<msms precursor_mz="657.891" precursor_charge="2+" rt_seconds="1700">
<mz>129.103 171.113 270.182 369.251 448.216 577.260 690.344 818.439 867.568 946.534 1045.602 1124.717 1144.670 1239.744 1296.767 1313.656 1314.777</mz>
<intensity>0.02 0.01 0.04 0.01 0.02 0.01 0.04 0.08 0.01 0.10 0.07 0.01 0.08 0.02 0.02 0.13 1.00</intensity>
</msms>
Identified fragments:
1314.777  parent
946.534  y8
818.439  y7
1144.670  y10
1045.602  y9
270.182  b3
690.344  y6
448.216  y4
1239.744  b11
577.260  y5
867.568  b8
1124.717  b10
369.251  b4
171.113  b2
Assignment: AVVVKKIETRDG (prob. 0.99)
Modifications: none
Molecular formula: C57H103N17O18
Calculated mass: 1313.7667 Da
Matched intensity: 90%
Cleavages seen: 9 of 11
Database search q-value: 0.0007
Protein match: Keratin, type II cytoskeletal 8 (KRT8, P05787)
Protein positions: 460-471
Organism: Homo sapiens
Order taken from the database: A1-V2, T9-R10

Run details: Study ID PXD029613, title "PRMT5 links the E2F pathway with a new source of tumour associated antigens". Organism: Homo sapiens. Keep in mind that nobody digested this sample with a protease before measuring it. The experiment used Orbitrap Fusion Lumos as its mass spectrometer.